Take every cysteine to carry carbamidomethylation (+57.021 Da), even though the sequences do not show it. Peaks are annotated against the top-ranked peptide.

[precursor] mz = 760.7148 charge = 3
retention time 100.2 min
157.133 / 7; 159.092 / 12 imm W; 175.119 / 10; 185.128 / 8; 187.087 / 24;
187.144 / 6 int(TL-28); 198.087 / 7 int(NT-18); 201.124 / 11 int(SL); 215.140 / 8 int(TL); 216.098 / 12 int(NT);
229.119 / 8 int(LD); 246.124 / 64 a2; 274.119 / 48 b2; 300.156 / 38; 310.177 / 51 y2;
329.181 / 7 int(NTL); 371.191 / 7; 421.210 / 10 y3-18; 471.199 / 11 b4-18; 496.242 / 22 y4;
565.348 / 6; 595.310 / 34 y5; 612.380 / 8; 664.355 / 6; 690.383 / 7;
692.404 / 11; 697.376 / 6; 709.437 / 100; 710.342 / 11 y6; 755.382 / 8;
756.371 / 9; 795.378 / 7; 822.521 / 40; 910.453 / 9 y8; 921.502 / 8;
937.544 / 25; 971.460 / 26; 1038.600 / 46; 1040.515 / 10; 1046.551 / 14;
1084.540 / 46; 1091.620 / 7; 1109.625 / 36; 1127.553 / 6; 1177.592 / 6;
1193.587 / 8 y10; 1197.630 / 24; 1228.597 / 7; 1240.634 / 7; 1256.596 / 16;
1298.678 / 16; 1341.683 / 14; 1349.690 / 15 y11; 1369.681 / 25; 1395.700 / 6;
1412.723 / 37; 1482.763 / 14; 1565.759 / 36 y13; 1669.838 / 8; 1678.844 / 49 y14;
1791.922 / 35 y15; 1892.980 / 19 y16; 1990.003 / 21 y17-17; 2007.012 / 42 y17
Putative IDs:
1. SWNTLITDRPWSLDVGEYK | almost certain, 98%
Formula: C104H154N26O32
Calculated monoisotopic mass: 2279.1222 Da
Error: +0.1 ppm
Neutral mass: 2279.123 Da
Probable co-eluting peptide: ALDLATDLPPLGGIR, 2+, precursor 761.44. Ions: 175.119 is y1, 185.128 is b2, 300.156 is b3, 612.380 is y6, 709.437 is y7, 822.521 is y8, 937.544 is y9, 1038.600 is y10

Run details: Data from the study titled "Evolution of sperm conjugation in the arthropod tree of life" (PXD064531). Sample details: organism: Cuerna striata; material: spermatostyles (pooled from several males); extract: SDS-PAGE gel slice, in-gel tryptic digest; fraction: gel slice 2. Proteolytic enzyme: trypsin. The mass spectrometer was Orbitrap Fusion Lumos.